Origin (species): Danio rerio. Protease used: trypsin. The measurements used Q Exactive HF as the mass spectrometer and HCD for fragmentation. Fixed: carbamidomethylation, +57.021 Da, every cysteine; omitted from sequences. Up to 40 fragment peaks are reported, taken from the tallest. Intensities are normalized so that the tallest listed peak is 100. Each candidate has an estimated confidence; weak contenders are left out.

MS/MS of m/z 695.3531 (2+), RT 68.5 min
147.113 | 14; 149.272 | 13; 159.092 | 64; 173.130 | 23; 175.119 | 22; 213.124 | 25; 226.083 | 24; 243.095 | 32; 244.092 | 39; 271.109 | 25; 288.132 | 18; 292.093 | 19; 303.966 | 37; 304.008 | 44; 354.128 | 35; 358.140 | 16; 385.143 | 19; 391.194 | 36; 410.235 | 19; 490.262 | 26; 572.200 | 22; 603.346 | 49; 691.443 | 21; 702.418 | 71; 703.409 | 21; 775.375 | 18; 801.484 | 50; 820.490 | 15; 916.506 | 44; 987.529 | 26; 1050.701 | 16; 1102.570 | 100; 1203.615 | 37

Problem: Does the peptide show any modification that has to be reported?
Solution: None to report.

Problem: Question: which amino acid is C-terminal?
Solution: R = arginine.

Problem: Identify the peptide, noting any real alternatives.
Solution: WTDADVVLVSER [0.99]

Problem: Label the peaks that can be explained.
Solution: y10 (1102.57), y6 (702.42), imm. W (159.09), y7 (801.48), y5 (603.35), y8 (916.51), y11 (1203.62), y3 (391.19), y4 (490.26), y9 (987.53), y1 (175.12), b3-H2O (385.14), b2 (288.13)

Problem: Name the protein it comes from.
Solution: Ceramide synthase (tlcd3a, A0A0G2KHZ9), residues 30 to 41.

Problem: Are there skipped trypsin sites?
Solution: Missed sites: 0.

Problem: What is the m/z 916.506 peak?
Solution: The peak at m/z 916.506 belongs to y8, i.e. the last 8 residues (DVVLVSER), charge 1+.